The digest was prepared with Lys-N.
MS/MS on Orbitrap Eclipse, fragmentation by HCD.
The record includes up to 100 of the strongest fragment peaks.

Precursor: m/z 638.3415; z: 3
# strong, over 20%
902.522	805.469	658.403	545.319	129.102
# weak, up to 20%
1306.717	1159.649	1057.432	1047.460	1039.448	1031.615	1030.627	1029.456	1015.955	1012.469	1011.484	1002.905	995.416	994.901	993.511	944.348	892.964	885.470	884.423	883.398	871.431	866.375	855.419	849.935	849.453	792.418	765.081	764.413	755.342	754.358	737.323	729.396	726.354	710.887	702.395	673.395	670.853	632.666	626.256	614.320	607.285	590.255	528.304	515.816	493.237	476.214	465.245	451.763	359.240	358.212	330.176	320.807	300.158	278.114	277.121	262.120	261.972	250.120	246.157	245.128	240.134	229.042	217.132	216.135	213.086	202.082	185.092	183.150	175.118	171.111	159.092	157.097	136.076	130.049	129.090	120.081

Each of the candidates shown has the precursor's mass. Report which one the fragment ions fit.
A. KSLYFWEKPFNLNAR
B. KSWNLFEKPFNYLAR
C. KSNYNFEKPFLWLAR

C, KSNYNFEKPFLWLAR. Totals of matched b and y ions: 5 for A, 6 for B and 23 for C.

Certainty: confident, 99%
Peak identities: {"y7": 902.52, "y5": 658.40, "y4": 545.32, "y6": 805.47, "immonium F": 120.08, "b7": 883.40, "y7²⁺": 451.76, "y14²⁺": 892.96, "b8": 1011.48, "internal PF-CO": 217.13, "internal PF": 245.13, "y1": 175.12, "y9": 1159.65, "y8": 1030.63, "immonium Y": 136.08, "b7-NH3": 866.38, "b5-NH3": 590.26, "y3": 359.24, "b6": 754.36, "prec-NH3³⁺": 632.67, "y8²⁺": 515.82, "internal SN": 202.08, "b5": 607.29, "b6-NH3": 737.32, "y2": 246.16, "internal NY": 278.11, "a6": 726.35, "immonium W": 159.09, "y12²⁺": 792.42, "a4": 465.25, "b4-NH3": 476.21, "y11²⁺": 710.89, "b4": 493.24, "y10": 1306.72, "internal NF": 262.12, "internal PFL": 358.21, "y13²⁺": 849.45, "internal NY-CO": 250.12, "b2": 216.14, "b3": 330.18}